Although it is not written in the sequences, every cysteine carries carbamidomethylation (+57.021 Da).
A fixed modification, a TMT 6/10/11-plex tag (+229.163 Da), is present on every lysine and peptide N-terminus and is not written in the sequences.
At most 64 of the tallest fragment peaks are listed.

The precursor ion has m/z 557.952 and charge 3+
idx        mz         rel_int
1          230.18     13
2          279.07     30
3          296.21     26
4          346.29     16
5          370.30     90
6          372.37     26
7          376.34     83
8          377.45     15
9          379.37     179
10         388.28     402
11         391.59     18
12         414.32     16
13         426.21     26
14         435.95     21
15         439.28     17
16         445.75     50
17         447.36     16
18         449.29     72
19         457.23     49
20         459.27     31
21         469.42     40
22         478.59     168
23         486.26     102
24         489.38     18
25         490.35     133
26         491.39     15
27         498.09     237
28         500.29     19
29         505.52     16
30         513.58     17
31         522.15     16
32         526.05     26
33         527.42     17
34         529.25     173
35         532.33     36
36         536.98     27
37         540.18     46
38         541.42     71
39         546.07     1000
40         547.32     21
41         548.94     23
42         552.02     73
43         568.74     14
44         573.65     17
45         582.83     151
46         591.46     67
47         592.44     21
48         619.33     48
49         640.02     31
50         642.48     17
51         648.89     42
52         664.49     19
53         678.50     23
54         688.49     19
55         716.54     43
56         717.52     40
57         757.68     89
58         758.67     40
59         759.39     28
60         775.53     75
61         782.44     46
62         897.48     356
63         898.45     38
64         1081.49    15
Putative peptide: TQCYDPSTNK
Estimated confidence: 0.99
Also possible: -
Elemental formula: C65[13C]8H116N16[15N]2O24S
Calculated monoisotopic mass: 1670.8340 Da
Bonds covered: 8 of 9
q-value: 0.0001
Source protein: Kelch-like protein 6 (KLHL6, Q8WZ60)
Taxon: Homo sapiens
Observed mass: 1670.834 Da
Order not fixed by the main ion series: T1-Q2
Fragment assignments:
296.21  y3++
376.34  y1
377.45  y1 iso1
379.37  y5-H2O++
388.28  y5++
445.75  y6++
449.29  b5++
459.27  b2
490.35  y2
491.39  y2 iso1
498.09  b6++
532.33  b7-H2O++
541.42  b7++
582.83  b8-H2O++
619.33  b3
640.02  b9-H2O++
648.89  b9++
678.50  y4
775.53  y5
782.44  b4
897.48  b5
898.45  b5 iso1

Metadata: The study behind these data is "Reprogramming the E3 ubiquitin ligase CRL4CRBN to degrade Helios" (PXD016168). The analysed material came from Homo sapiens. Conditions of this sample: run type: fraction series; strain: Jurkat; material: cells; health: T-cell acute lymphoblastic leukemia cell line; time: 4 hours; tmt channels: vehicle (DMSO) x3, ALV1 1 µM, ALV2 1 µM; fraction: 11. Cleaved with trypsin. Instrument and fragmentation method: Orbitrap Fusion Lumos, CID. Expect fragment mass errors of up to 0.5 m/z.